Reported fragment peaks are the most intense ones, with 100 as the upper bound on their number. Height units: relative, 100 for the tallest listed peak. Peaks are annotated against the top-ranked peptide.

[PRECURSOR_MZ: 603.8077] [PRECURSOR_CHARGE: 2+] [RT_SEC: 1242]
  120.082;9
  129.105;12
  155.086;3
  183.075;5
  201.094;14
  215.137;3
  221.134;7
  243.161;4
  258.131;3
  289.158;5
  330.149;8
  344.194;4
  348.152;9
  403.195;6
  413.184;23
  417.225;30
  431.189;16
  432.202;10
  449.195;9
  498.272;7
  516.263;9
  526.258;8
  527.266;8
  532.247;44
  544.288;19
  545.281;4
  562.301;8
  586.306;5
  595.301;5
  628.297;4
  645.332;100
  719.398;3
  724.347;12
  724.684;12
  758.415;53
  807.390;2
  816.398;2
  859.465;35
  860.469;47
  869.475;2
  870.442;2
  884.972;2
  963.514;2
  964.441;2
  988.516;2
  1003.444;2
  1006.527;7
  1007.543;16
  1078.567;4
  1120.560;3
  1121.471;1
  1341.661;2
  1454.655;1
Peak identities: 120.082 -> immonium F, 183.075 -> b2-H2O, 215.137 -> TI internal, 289.158 -> y2, 330.149 -> b3-H2O, 348.152 -> b3, 417.225 -> y3, 431.189 -> b4-H2O, 449.195 -> b4, 532.247 -> y4, 595.301 -> parent-NH3^2, 628.297 -> y5-NH3, 645.332 -> y5, 758.415 -> y6, 859.465 -> y7, 988.516 -> y8-H2O, 1006.527 -> y8
Candidate: EAFTIIDQNR (confidence 0.99)
Error: -2.7 ppm
Bond coverage: 7 of 9

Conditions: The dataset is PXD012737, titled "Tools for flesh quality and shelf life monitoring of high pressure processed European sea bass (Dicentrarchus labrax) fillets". Origin (species): Dicentrarchus labrax. Conditions of this sample: run type: pooled QC. Cleavage enzyme: trypsin. Which instrument? TripleTOF 5600.